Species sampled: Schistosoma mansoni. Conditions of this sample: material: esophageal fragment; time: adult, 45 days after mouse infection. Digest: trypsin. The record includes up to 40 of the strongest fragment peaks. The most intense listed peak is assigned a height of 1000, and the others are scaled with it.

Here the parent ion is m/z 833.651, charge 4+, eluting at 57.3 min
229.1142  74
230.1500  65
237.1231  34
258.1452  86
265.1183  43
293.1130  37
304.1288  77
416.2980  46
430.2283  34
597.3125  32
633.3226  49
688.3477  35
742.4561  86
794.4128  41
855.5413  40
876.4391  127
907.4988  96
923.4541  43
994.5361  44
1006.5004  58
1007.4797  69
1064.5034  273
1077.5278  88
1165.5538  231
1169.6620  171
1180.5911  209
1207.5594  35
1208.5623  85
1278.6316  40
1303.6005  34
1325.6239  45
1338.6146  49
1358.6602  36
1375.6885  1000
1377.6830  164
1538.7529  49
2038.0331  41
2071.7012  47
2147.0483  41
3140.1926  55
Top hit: [+57.0215]-ISTALHNLSGEYEGTYYPLTGMSEEDRIK - more likely than not, 70%; or other - less likely, 30%
Labelled peaks: 416.2980 [y3], 876.4391 [y7], 1007.4797 [y8], 1064.5034 [y9], 1165.5538 [y10], 1278.6316 [y11], 1375.6885 [y12], 688.3477 [y12 2+], 1538.7529 [y13], 258.1452 [b2], 430.2283 [b4], 794.4128 [b7], 907.4988 [b8], 994.5361 [b9], 1180.5911 [b11], 1358.6602 [y12-NH3], 230.1500 [a2], 237.1231 [internal-TY-CO], 265.1183 [internal-TY], 293.1130 [internal-EY]